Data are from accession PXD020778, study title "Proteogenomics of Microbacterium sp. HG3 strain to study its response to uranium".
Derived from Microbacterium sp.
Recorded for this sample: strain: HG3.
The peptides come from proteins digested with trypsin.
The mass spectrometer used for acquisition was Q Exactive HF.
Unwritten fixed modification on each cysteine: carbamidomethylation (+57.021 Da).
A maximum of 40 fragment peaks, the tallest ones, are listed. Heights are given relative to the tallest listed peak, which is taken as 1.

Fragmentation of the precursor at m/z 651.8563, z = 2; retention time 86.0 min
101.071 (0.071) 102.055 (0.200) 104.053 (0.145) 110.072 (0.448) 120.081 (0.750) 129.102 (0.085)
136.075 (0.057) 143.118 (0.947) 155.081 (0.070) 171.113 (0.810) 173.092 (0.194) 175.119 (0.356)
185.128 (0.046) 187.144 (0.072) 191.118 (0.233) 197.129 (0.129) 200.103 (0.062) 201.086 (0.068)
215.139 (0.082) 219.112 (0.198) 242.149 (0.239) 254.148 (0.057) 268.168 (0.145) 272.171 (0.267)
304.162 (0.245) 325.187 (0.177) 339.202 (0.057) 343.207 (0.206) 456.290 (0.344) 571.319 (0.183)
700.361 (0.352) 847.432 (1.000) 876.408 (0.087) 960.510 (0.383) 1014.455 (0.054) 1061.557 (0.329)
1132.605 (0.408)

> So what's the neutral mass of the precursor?
Mass (neutral) 1301.698 Da, computed as (m/z − 1.00728) × 2.

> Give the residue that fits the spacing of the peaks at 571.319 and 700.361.
The gap is 129.042, which matches glutamate (E), residue mass 129.043.

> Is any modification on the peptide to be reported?
None.

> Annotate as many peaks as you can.
* 175.119 = y1
* 272.171 = y2
* 343.207 = y3
* 571.319 = y5
* 700.361 = y6
* 1061.557 = y9
* 1132.605 = y10
* 171.113 = b2
* 242.149 = b3
* 847.432 = b8
* 960.510 = b9
* 325.187 = b4-H2O
* 143.118 = a2
* 155.081 = internal-AT-H2O
* 173.092 = internal-AT
* 185.128 = internal-LA
* 187.144 = internal-TL-CO
* 197.129 = internal-TL-H2O
* 215.139 = internal-TL
* 102.055 = Imm-E
* 120.081 = Imm-F

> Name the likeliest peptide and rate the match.
AVATLFEDLAPR
Match confidence: very strong, 99%
Close rivals: n/a

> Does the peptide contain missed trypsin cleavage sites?
It has none.

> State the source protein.
DUF3830 family protein (F6W70_17000, A0AAD3X1G0, Microbacterium maritypicum), residues 15 to 26.

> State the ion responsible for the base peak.
m/z 847.432, ion b8, the first 8 residues (AVATLFED), charge 1+.

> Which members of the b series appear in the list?
b2, b3, b8 and b9.